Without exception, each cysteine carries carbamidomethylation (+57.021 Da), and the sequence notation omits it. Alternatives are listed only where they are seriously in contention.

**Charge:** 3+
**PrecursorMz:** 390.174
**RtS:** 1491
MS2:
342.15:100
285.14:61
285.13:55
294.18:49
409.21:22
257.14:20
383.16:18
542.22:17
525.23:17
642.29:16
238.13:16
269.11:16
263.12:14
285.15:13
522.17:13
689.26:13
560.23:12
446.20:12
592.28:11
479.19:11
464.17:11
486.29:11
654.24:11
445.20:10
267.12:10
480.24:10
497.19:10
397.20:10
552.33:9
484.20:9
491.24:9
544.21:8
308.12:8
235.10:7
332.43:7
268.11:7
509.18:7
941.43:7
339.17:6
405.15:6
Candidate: FHGMSEADFK, very high
Formula: C52H73N13O16S
Source protein: Ubiquinol oxidase subunit 2 (qoxA, A0A0H3C994)
Location: 234-243
Interpreted peaks: 257.14 is a2; 285.14 is b2; 294.18 is y2; 342.15 is b3; 409.21 is y3; 480.24 is y4; 542.22 is b5-18; 560.23 is b5; 689.26 is b6

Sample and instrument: The sample was taken from Caulobacter vibrioides NA1000. Conditions of this sample: strain: NA1000; material: whole cells. Digestion of the proteins employed trypsin. Analysis was carried out on timsTOF Pro.